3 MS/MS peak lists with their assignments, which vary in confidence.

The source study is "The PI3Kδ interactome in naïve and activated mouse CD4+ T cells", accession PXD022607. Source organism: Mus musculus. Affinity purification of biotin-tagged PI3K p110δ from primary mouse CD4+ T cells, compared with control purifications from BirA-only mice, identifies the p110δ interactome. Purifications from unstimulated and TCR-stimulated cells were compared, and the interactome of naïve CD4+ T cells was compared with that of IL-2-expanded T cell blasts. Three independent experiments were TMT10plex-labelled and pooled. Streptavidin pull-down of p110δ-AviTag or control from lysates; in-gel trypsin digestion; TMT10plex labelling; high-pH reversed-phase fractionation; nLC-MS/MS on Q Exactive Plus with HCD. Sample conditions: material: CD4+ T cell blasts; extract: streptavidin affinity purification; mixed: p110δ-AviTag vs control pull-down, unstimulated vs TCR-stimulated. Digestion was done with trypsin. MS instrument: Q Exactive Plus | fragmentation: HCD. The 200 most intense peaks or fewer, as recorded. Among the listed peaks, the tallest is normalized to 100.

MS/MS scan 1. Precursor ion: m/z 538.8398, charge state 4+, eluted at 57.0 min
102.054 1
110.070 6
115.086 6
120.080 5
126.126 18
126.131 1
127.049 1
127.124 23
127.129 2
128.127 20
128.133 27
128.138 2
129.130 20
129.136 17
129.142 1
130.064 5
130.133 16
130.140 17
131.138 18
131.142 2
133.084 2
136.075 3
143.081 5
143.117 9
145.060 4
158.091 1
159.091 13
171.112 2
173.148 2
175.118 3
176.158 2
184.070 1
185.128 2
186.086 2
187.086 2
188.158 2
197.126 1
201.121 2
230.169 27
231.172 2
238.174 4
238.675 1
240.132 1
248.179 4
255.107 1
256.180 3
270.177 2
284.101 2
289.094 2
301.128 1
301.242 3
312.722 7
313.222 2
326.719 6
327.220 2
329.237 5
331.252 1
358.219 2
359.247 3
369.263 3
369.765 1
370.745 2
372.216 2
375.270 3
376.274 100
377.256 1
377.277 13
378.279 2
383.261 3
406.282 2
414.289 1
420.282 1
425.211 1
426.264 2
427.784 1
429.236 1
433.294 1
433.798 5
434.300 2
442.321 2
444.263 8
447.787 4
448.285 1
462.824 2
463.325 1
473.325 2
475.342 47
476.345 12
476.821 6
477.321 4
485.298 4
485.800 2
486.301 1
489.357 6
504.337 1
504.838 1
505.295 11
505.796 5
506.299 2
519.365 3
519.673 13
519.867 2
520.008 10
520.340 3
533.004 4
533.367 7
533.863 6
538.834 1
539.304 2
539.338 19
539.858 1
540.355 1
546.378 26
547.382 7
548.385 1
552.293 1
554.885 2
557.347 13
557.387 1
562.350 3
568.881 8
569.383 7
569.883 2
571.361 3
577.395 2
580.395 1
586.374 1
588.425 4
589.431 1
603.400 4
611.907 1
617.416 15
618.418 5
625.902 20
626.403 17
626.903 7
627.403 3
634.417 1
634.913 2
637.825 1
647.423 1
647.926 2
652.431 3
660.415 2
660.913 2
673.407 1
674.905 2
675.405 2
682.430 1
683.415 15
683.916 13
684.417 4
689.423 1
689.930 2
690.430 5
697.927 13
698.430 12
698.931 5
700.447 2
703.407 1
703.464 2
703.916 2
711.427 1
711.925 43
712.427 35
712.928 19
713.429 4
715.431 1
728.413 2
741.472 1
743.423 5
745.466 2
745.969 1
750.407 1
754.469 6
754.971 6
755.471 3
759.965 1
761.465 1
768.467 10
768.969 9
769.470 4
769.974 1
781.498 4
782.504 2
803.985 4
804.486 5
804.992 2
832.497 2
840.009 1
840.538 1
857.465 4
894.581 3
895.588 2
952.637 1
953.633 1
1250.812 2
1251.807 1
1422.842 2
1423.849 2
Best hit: [+229.1629]-VIEK[+42.0106]VLIANNGIAAVK[+229.1629]
ID confidence: very weak, 35%
Alternative assignments: another sequence or form (moderate, 65%)
Neutral mass: 2151.330 Da
Annotation: y1 (376.274) | y2 (475.342) | y2^2 (238.174) | y3 (546.378) | y4 (617.416) | b1 (329.237) | b2 (442.321) | b3 (571.361) | b4 (741.472) | b5 (840.538) | b10^2 (683.415) | b11 (1422.842) | b11^2 (711.925) | b12^2 (768.467) | b13^2 (803.985) | y1-NH3 (359.247) | y12-NH3^2 (697.927) | b10-NH3^2 (674.905) | b11-NH3^2 (703.407) | a1 (301.242) | AA-CO internal (115.086) | AA internal (143.081) | AN-CO internal (158.091) | GI internal (171.112) | IA internal (185.128) | AN internal (186.086) | K[+42.0106]VL internal (383.261) | imm E (102.054) | imm K(ac) (143.117) | whole tag (230.169) | tag reporter (126.126) | tag reporter (126.131) | tag reporter (127.124) | tag reporter (127.129) | tag reporter (128.127) | tag reporter (128.133) | tag reporter (128.138) | tag reporter (129.130) | tag reporter (129.136) | tag reporter (129.142) | tag reporter (130.133) | tag reporter (130.140) | tag reporter (131.138) | tag reporter (131.142) | whole tag iso1 (231.172) | y2^2 iso1 (238.675) | y1 iso1 (377.277) | y1 iso2 (378.279) | y2 iso1 (476.345) | y3 iso1 (547.382) | y3 iso2 (548.385) | y4 iso1 (618.418) | b10-NH3^2 iso1 (675.405) | b10^2 iso1 (683.916) | b10^2 iso2 (684.417) | y12-NH3^2 iso1 (698.430) | y12-NH3^2 iso2 (698.931) | b11^2 iso1 (712.427) | b11^2 iso2 (712.928) | b11^2 iso3 (713.429) | b12^2 iso1 (768.969) | b12^2 iso2 (769.470) | b12^2 iso3 (769.974) | b13^2 iso1 (804.486) | b13^2 iso2 (804.992) | b11 iso1 (1423.849)

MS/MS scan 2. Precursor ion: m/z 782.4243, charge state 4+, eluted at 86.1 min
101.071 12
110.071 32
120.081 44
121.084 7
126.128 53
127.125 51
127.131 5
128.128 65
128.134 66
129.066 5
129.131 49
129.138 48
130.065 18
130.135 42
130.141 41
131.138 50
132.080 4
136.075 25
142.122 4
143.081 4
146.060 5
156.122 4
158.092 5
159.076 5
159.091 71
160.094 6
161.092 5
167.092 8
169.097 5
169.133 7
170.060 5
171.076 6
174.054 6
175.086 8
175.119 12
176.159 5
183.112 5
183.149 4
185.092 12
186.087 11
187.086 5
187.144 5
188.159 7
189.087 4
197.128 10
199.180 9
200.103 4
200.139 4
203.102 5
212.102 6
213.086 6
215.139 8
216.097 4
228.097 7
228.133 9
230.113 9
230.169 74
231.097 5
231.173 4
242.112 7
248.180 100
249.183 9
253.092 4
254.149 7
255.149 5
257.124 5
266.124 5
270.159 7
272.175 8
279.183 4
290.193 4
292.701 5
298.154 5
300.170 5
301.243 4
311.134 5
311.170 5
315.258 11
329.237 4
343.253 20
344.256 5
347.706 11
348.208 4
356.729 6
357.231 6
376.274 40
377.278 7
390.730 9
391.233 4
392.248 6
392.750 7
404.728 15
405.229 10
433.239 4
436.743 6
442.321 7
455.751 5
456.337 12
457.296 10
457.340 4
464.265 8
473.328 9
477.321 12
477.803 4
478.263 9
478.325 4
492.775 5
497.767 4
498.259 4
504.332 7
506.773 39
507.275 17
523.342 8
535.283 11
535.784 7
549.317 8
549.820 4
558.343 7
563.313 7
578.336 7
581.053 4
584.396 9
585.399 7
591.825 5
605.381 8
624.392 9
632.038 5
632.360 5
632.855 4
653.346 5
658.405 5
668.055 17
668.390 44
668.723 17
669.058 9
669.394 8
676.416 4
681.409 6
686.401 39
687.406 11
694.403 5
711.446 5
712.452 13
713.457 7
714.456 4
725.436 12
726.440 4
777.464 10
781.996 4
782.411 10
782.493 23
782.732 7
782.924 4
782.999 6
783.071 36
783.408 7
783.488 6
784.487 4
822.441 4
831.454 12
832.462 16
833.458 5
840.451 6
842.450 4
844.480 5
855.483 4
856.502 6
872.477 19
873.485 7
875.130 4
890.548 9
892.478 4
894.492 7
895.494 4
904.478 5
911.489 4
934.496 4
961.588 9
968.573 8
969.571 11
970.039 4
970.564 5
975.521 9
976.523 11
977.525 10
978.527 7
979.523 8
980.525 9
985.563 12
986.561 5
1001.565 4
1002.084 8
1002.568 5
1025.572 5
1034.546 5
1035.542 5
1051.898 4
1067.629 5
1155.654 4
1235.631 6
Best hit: [+229.1629]-VIHDNFGIVEGLM[+15.9949]TTVH[+57.0215]AITATQK[+229.1629]
ID confidence: strong, 85%
Alternative assignments: another sequence or form (very weak, 15%)
Mods: a TMT 6/10/11-plex tag on the N-terminus, oxidation on M13, carbamidomethylation on H17 and a TMT 6/10/11-plex tag on K24; Formula: C133[13C]8H230N34[15N]2O41S; Theoretical neutral mass: 3125.6949 Da; Neutral mass: 3125.668 Da
Annotation: y1 (376.274) | y2 (504.332) | y3 (605.381) | y4 (676.416) | y5 (777.464) | y6 (890.548) | y7 (961.588) | y8 (1155.654) | y8^2 (578.336) | b1 (329.237) | b2 (442.321) | b3^2 (290.193) | b4 (694.403) | b4^2 (347.706) | b5^2 (404.728) | b6^2 (478.263) | b7^2 (506.773) | b8^2 (563.313) | b22^3 (875.130) | y4-H2O (658.405) | b7-H2O^2 (497.767) | b7-NH3^2 (498.259) | a1 (301.243) | imm Q (101.071) | imm H (110.071) | imm F (120.081) | whole tag (230.169) | tag reporter (126.128) | tag reporter (127.125) | tag reporter (127.131) | tag reporter (128.128) | tag reporter (128.134) | tag reporter (129.131) | tag reporter (129.138) | tag reporter (130.135) | tag reporter (130.141) | tag reporter (131.138) | imm F iso1 (121.084) | whole tag iso1 (231.173) | b4^2 iso1 (348.208) | y1 iso1 (377.278) | b5^2 iso1 (405.229) | b7^2 iso1 (507.275)

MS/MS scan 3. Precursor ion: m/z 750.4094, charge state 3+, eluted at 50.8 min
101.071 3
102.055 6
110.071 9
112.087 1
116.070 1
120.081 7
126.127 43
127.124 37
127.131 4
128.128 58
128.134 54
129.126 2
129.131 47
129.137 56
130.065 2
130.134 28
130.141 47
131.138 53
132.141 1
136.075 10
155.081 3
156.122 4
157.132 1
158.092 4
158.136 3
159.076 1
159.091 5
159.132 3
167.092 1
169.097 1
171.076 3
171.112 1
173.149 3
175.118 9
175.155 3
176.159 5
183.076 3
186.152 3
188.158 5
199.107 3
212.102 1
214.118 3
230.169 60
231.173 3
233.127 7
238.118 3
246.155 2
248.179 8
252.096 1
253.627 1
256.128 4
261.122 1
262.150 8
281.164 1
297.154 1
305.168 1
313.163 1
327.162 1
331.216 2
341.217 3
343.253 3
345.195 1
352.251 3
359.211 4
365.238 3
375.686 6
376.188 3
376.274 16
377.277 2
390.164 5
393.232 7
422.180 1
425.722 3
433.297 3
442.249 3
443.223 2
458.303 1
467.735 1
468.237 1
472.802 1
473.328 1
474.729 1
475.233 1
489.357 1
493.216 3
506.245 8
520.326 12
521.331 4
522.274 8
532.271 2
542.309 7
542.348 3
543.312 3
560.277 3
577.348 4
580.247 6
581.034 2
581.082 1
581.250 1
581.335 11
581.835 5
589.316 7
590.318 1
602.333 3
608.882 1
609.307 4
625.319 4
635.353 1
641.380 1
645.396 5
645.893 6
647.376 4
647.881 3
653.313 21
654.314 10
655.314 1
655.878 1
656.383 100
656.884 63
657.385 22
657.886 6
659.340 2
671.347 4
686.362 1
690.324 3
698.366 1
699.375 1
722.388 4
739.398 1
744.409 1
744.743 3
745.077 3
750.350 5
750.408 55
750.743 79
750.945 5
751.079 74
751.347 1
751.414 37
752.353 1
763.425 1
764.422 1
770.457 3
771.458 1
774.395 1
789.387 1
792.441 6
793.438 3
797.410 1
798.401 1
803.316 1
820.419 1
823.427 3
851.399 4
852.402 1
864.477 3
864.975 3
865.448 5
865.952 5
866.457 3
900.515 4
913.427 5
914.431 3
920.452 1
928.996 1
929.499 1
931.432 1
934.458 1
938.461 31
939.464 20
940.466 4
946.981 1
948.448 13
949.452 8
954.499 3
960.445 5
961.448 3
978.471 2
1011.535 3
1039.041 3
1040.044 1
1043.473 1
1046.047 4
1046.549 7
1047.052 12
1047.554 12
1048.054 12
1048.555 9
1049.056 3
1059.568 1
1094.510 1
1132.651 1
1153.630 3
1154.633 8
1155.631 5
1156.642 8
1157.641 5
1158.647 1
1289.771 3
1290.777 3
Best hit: [+229.1629]-YESLTDPSK[+229.1629]LDSGK[+229.1629] with a sodium ion in place of a proton (+21.982 Da); the site is not settled
ID confidence: weak, 40%
Alternative assignments: another sequence or form (weak, 60%)
Neutral mass: 2248.206 Da
Annotation: y1 (376.274) | y2 (433.297) | y3 (520.326) | y4 (635.353) | y8 (1289.771) | y8^2 (645.396) | y10^2 (764.422) | y12^2 (864.477) | y13^2 (928.996) | b1 (393.232) | b2 (522.274) | b3 (609.307) | b4 (722.388) | b5 (823.427) | b6 (960.445) | b11^2 (865.448) | a1 (365.238) | prec-H2O^3 (744.409) | prec^3 (750.408) | imm E (102.055) | imm Y (136.075) | whole tag (230.169) | tag reporter (126.127) | tag reporter (127.124) | tag reporter (127.131) | tag reporter (128.128) | tag reporter (128.134) | tag reporter (129.126) | tag reporter (129.131) | tag reporter (129.137) | tag reporter (130.134) | tag reporter (130.141) | tag reporter (131.138) | tag reporter iso1 (132.141) | whole tag iso1 (231.173) | y1 iso1 (377.277) | y3 iso1 (521.331) | y8^2 iso1 (645.893) | prec^3 iso1 (750.743) | prec^3 iso2 (751.079) | prec^3 iso3 (751.414) | y12^2 iso1 (864.975) | b11^2 iso1 (865.952) | b11^2 iso2 (866.457) | y13^2 iso1 (929.499) | b6 iso1 (961.448) | y8 iso1 (1290.777)